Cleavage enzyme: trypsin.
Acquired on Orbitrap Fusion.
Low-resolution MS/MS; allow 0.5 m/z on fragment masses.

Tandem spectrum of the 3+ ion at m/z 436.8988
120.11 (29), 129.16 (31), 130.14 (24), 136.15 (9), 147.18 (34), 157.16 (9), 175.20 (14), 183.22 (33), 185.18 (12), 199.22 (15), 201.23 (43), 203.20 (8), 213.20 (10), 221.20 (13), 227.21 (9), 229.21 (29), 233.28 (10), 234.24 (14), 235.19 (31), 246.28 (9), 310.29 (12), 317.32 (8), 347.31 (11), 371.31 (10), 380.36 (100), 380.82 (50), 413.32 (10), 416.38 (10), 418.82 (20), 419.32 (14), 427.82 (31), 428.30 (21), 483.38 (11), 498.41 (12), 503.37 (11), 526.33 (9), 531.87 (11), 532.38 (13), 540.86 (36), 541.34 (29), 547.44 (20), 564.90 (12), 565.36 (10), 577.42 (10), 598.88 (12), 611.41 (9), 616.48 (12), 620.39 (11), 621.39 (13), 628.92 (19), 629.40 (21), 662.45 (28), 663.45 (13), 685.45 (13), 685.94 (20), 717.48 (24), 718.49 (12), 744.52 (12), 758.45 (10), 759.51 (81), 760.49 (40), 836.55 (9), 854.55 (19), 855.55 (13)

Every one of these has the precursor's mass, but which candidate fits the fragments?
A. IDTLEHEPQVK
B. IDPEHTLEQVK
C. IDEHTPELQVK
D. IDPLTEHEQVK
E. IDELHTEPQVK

B, IDPEHTLEQVK.

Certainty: 99%
Peak annotations: 147.18 -> y1, 246.28 -> y2, 503.37 -> y4, 616.48 -> y5, 717.48 -> y6, 854.55 -> y7, 427.82 -> y7^2, 540.86 -> y9^2, 229.21 -> b2, 347.31 -> b6^2, 129.16 -> y1-H2O, 201.23 -> a2, 718.49 -> y6 M+1, 855.55 -> y7 M+1